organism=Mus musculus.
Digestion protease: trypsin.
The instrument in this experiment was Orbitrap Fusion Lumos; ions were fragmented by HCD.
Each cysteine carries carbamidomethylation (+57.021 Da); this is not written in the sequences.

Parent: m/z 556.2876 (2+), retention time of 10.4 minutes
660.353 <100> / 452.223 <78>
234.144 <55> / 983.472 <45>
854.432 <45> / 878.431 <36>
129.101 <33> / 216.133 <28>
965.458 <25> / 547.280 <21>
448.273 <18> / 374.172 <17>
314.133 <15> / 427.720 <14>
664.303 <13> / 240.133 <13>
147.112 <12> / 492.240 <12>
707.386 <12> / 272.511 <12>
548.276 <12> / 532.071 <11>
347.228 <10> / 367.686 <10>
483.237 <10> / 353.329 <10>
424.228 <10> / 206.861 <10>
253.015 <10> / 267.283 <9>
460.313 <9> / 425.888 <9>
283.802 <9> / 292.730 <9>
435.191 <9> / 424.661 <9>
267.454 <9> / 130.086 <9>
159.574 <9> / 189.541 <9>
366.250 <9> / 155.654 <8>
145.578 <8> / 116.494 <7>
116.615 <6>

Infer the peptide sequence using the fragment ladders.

The neutral mass of the precursor (m/z 556.2876, 2+) is 1110.561 Da.

The y ions, taken from the C-terminus, build up from water plus a proton (19.018):
y1 147.112: +128.094 = K
y2 234.144: +87.032 = S
y3 347.228: +113.084 = L/I
y4 448.273: +101.045 = T
y6 660.353: +212.080 = a gap consistent with D + P
y8 854.432: +194.079 = a gap consistent with G + H
y9 983.472: +129.040 = E
Beyond the last y ion, up to the whole peptide (MH+): 128.10 = K

The b series is read from the N-terminus and starts from a proton (1.007):
b? 452.223: +451.216 = a gap, left open
b? 664.303: +212.080 = a gap consistent with D + P
b? 878.431: +214.128 = a gap consistent with L/I + T
b? 965.458: +87.027 = S
Delta (MH+ - H2O - last b): 128.10 = K

Partial sequence: KE[gap 194.079][gap 212.080]TLSK. Leu and Ile weigh the same, so both are written L.

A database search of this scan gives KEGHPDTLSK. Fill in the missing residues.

GH weighs 194.080, for the gap of 194.079.
PD weighs 212.080, for the gap of 212.080.
Calculated mass 1110.567 Da; observed 1110.561 Da.

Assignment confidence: 99%
Peak assignments:
660.353 y6+
452.223 b4+
234.144 y2+
983.472 y9+
854.432 y8+
878.431 b8+
129.101 y1-H2O+
216.133 y2-H2O+
965.458 b9+
547.280 prec-H2O++
448.273 y4+
374.172 b7-H2O++
314.133 internal PDT
427.720 y8++
664.303 b6+
240.133 b2-H2O+
147.112 y1+
492.240 y9++
347.228 y3+
483.237 b9++
424.228 a4+
435.191 b4-NH3+
130.086 y1-NH3+